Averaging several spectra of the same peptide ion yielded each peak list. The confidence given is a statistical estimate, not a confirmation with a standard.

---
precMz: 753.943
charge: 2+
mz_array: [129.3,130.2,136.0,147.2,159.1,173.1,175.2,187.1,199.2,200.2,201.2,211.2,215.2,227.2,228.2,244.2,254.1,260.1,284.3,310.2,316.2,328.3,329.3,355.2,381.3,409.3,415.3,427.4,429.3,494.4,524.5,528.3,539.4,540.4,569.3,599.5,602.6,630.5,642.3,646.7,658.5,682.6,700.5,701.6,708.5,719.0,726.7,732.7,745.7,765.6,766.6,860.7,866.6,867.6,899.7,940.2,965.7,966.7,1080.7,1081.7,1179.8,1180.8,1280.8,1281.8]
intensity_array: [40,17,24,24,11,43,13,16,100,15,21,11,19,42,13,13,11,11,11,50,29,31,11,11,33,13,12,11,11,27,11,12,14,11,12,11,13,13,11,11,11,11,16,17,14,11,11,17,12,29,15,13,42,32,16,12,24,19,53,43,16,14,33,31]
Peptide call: LITVDVTGTLIAYK, 99%
Mods: none
Theoretical neutral mass: 1505.8705 Da
Intensity explained: 49%
Backbone bonds with an ion: 11 of 13
Peak annotations:
147.2 y1
310.2 y2
381.3 y3
494.4 y4
708.5 y6
765.6 y7
866.6 y8
965.7 y9
1080.7 y10
1179.8 y11
1280.8 y12
227.2 b2
328.3 b3
427.4 b4
409.3 b4-H2O
199.2 a2
766.6 y7 M+1
1081.7 y10 M+1
1180.8 y11 M+1
1281.8 y12 M+1

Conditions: The sample comes from Zea mays. Acquired with HCD fragmentation. The fragment scans are low resolution (about ±0.5 m/z).